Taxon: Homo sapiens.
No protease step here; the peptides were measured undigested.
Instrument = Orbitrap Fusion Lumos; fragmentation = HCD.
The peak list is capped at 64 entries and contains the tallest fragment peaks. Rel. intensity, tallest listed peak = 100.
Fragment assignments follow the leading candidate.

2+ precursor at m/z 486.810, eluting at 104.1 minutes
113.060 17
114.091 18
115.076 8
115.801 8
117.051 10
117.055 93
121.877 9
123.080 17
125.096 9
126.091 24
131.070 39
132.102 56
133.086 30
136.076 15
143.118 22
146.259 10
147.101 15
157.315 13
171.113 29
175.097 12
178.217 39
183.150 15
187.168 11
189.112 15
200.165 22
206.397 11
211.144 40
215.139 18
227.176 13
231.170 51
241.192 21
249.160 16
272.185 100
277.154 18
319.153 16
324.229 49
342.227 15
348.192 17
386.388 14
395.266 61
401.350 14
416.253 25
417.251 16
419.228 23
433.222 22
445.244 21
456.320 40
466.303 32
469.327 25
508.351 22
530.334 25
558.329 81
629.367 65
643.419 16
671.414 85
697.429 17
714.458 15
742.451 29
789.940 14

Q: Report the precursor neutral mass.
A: That works out to 971.605 Da: (m/z − 1.00728) × 2.

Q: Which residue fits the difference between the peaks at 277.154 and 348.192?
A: Peak-to-peak difference 71.038; matches alanine (A), residue mass 71.037.

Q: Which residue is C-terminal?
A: Leucine or isoleucine (L/I).

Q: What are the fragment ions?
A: {"114.091": "y1-H2O", "132.102": "y1", "136.076": "immonium Y", "231.170": "y2", "249.160": "a2", "277.154": "b2", "324.229": "int. PLI", "348.192": "b3", "395.266": "int. APLI", "417.251": "a4", "445.244": "b4", "530.334": "a5", "558.329": "b5", "643.419": "a6", "671.414": "b6", "714.458": "a7", "742.451": "b7"}

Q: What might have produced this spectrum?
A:
#1 IYAPLIAVL: 0.98